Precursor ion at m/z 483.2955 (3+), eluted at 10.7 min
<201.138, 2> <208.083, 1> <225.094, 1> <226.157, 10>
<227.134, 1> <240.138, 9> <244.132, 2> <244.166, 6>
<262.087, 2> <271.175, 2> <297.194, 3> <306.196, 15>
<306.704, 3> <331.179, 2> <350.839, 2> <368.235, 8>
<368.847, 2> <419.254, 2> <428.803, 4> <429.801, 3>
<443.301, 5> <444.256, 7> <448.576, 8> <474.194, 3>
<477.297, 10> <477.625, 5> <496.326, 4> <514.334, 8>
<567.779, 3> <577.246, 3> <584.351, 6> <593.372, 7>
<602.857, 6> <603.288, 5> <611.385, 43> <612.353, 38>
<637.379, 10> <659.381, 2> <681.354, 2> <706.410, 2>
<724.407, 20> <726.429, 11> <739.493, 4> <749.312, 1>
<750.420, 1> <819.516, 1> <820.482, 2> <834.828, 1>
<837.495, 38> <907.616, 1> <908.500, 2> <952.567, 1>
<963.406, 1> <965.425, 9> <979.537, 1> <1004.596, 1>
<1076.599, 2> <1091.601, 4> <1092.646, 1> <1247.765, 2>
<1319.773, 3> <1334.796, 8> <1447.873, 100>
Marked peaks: y2 +PK 244.166, y4 +AK 443.301, y5 +A 514.334, y6 +P 611.385, y6^2 306.196, y7 +K 739.493, y12 1247.765, y13 +S 1334.796, b4 444.256, b6 +PA 612.353, b8 +PK 837.495, b8^2 419.254, b12^2 602.857, y2-H2O 226.157, y8-NH3 819.516, y13-NH3^2 659.381, b8-NH3 820.482, a6 584.351, precursor-H2O^3 477.297, precursor-NH3^3 477.625, precursor 1447.873, AAK internal 271.175, APK internal 297.194
Peptide call: LSSRPAPKPAAKPK - 99%
PTMs: none
Calculated mass: 1446.8671 Da
Error: -1.7 ppm
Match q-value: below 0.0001
Taxon: Oncorhynchus mykiss

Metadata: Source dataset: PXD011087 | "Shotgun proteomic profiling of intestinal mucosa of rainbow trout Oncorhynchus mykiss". Sample source (organism): Oncorhynchus mykiss. Experimental condition: material: posterior intestinal mucosa; treatment: mock exposure (sterile tryptic soya broth); time: 3 days post exposure; extract: FASP tryptic digest. The digesting enzyme was trypsin. Data were collected on TripleTOF 5600.